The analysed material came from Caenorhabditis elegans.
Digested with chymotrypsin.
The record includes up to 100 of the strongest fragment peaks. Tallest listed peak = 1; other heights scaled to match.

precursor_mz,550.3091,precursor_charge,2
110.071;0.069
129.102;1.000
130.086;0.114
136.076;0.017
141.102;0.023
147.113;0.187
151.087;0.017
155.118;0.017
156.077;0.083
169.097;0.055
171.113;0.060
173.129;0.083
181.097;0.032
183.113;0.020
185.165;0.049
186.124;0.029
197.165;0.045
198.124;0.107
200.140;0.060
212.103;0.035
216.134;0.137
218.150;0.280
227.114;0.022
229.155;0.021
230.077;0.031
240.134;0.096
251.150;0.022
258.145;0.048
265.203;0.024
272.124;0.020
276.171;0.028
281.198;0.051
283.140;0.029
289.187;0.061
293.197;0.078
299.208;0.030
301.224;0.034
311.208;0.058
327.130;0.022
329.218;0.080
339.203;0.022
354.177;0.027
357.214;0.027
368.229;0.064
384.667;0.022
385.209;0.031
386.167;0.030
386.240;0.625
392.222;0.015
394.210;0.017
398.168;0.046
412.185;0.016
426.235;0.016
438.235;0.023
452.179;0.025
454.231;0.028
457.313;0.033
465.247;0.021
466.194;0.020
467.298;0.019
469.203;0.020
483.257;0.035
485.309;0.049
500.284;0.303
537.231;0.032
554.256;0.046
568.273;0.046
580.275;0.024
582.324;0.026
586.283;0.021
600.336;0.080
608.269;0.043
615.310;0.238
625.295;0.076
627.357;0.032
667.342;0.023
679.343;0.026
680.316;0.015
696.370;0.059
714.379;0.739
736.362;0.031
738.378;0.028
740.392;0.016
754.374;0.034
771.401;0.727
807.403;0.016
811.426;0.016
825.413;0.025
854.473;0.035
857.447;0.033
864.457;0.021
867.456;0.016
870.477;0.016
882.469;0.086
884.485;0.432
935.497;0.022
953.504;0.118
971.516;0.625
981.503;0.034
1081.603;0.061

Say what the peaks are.
y1+ at 147.113; y2+ at 218.150; y3+ at 289.187; y5+ at 500.284; y6+ at 615.310; y8+ at 771.401; y9+ at 884.485; y10+ at 971.516; b2+ at 216.134; b3+ at 329.218; b4+ at 386.240; b5+ at 485.309; b6+ at 600.336; b7+ at 714.379; b8+ at 811.426; b9+ at 882.469; b10+ at 953.504; y1-H2O+ at 129.102; y1-NH3+ at 130.086; y2-H2O+ at 200.140; y5-NH3+ at 483.257; y8-NH3+ at 754.374; y9-NH3+ at 867.456; b2-H2O+ at 198.124; b3-H2O+ at 311.208; b4-H2O+ at 368.229; b5-H2O+ at 467.298; b6-H2O+ at 582.324; b7-H2O+ at 696.370; b9-H2O+ at 864.457; b10-H2O+ at 935.497; a3+ at 301.224; a5+ at 457.313; a9+ at 854.473; int(PA-CO) at 141.102; int(PA) at 169.097; int(IG) at 171.113; int(NP) at 212.103; int(DN) at 230.077; int(PAA) at 240.134; int(SIG) at 258.145; int(GVD) at 272.124; int(NPA) at 283.140; int(DNP) at 327.130; int(NPAA) at 354.177; int(SIGV) at 357.214; int(IGVD) at 385.209; int(GVDN) at 386.167; int(DNPA) at 398.168

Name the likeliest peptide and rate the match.
KSIGVDNPAAK - 0.99

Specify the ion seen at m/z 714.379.
m/z 714.379: b7+, the first 7 residues (KSIGVDN), charge 1+.